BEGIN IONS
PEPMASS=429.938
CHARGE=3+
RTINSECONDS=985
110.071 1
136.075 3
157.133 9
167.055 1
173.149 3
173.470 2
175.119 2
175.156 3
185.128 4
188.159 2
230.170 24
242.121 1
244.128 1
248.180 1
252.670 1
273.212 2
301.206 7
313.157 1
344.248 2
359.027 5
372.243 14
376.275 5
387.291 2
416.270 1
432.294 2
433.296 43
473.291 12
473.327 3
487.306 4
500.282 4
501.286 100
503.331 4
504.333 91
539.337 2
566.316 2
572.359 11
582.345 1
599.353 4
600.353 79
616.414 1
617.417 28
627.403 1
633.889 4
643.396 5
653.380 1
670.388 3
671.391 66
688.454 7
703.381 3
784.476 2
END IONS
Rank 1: (tmt)-ALEQLQK(tmt) - 0.45 or (tmt)-DVGGLLQK(tmt) - 0.10
The fragments do not clearly separate these candidates.
Neutral mass: 1286.792 Da
Fragment annotation for the first candidate: y2 at 504.333; b4 at 671.391; y3 at 617.417; tag ion at 230.170; b1 at 301.206; a4 at 643.396; y1 at 376.275; y2-NH3 at 487.306; a1 at 273.212; b5 at 784.476; b4-H2O at 653.380; y2++ at 252.670

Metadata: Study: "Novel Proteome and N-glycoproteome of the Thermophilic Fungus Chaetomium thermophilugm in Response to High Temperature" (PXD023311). The sample material stems from Thermochaetoides thermophila. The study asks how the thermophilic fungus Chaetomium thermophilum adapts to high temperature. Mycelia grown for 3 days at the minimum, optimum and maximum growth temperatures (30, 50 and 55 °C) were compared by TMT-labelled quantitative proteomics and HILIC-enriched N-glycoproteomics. Sample details: strain: CGMCC 3.17990; material: mycelium; medium: CCM medium; time: 3 days growth; temperature: 30, 50 and 55 °C mixed in one TMT set; fraction: 3. Cleaved with trypsin. How were the spectra acquired? On Q Exactive Plus, using HCD.